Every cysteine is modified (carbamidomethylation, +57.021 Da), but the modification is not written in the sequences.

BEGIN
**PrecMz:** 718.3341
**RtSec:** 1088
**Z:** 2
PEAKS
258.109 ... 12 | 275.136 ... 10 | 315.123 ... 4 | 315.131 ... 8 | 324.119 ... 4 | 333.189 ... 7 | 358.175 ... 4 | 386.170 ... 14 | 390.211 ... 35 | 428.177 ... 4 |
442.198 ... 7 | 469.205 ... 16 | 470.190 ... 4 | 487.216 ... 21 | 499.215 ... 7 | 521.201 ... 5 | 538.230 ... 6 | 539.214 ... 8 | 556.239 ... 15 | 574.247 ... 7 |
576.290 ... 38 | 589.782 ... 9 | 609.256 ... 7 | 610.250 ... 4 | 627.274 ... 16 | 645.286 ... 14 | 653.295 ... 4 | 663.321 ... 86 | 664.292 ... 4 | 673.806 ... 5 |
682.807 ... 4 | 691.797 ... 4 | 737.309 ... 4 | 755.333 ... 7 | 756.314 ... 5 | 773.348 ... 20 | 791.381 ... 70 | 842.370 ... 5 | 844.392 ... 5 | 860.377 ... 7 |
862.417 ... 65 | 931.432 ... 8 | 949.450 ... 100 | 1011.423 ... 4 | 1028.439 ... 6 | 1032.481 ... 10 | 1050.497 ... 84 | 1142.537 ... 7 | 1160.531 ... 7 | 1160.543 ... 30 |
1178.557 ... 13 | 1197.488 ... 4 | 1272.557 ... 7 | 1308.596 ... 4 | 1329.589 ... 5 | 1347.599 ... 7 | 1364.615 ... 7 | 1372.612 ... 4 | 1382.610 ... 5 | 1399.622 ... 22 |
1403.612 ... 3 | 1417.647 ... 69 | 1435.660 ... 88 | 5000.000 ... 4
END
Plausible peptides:
  AGEQTSAQSWGTGR (0.99)
Mods: none; Chemical formula: C58H90N20O23; Share of listed intensity explained: 78%
Explained peaks: 258.109 b3, 315.131 internal GEQ, 333.189 y3, 358.175 a4, 386.170 b4, 390.211 y4, 469.205 b5-H2O, 470.190 b5-NH3, 487.216 b5, 556.239 b6-H2O, 574.247 b6, 576.290 y5, 589.782 y11(2+), 627.274 b7-H2O, 645.286 b7, 663.321 y6, 673.806 y13-H2O(2+), 755.333 b8-H2O, 756.314 b8-NH3, 773.348 b8, 791.381 y7, 842.370 b9-H2O, 860.377 b9, 862.417 y8, 931.432 y9-H2O, 949.450 y9, 1028.439 b10-H2O, 1032.481 y10-H2O, 1050.497 y10, 1160.543 y11-H2O, 1178.557 y11, 1347.599 y13-NH3, 1364.615 y13, 1435.660 precursor

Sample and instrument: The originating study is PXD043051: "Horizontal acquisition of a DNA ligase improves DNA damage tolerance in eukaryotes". Taxon: Adineta vaga. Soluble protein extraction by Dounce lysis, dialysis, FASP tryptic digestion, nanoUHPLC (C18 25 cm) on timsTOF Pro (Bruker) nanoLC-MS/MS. Recorded for this sample: material: whole animal soluble protein extract. Proteins were subjected to digestion with trypsin. Source instrument: timsTOF Pro.